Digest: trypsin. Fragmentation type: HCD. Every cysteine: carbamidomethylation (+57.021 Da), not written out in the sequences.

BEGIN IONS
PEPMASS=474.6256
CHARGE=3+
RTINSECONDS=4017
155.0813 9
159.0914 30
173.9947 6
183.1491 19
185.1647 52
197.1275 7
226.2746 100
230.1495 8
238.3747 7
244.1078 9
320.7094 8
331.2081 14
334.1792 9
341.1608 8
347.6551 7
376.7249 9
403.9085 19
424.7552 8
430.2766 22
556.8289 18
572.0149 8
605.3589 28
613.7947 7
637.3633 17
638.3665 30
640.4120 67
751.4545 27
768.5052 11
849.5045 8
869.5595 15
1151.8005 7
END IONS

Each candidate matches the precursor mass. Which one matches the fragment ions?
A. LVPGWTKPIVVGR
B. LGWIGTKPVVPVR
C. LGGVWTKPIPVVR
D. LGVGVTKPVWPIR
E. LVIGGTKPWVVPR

Result: A, LVPGWTKPIVVGR. How many b and y ions match? 8 for A, 0 for B, 0 for C, 0 for D and 1 for E.

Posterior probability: 99%
Fragment ions: 331.2081 -> y3 | 430.2766 -> y4 | 640.4120 -> y6 | 320.7094 -> y6²⁺ | 768.5052 -> y7 | 869.5595 -> y8 | 556.8289 -> y10²⁺ | 605.3589 -> y11²⁺ | 403.9085 -> y11³⁺ | 185.1647 -> a2 | 155.0813 -> internal PG | 197.1275 -> internal VP | 230.1495 -> internal TK | 244.1078 -> internal GW | 341.1608 -> internal PGW | 159.0914 -> immonium W